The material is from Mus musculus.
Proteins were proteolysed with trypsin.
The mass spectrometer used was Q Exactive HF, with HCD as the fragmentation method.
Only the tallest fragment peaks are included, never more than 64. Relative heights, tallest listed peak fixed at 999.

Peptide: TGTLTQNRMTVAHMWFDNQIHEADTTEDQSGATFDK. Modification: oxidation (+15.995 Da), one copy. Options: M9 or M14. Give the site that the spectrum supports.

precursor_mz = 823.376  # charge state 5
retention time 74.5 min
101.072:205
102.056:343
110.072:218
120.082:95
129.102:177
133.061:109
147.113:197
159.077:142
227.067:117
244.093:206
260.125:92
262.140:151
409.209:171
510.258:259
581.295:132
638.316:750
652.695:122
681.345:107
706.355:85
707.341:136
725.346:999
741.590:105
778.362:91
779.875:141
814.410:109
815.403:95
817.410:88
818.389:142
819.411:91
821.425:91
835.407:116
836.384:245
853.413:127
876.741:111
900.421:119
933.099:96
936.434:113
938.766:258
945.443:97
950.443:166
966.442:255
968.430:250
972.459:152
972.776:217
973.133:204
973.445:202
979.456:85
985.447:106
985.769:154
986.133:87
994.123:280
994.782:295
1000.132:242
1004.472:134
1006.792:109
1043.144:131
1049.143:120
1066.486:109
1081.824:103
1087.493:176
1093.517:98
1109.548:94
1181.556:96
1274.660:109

The modification must be on M14, not on M9, to fit b_13++ at 706.355 and b_12+ at 1274.660. The site turns out to be M14: TGTLTQNRMTVAHM[Oxidation]WFDNQIHEADTTEDQSGATFDK.

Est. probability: 0.95
Ions assigned: imm. Q 101.072; imm. E 102.056; imm. H 110.072; imm. F 120.082; y_1-H2O+ 129.102; y_1+ 147.113; b_2+ 159.077; DQ internal 244.093; b_3+ 260.125; y_2+ 262.140; y_3+ 409.209; y_4+ 510.258; y_5+ 581.295; y_6+ 638.316; b_13++ 706.355; y_7-H2O+ 707.341; y_7+ 725.346; b_14++ 779.875; y_8-H2O+ 835.407; y_8-NH3+ 836.384; y_8+ 853.413; b_22+++ 876.741; b_23+++ 900.421; b_24+++ 938.766; y_9+ 968.430; b_25+++ 972.459; b_27+++ 1049.143; b_28+++ 1087.493; b_20++ 1181.556; b_12+ 1274.660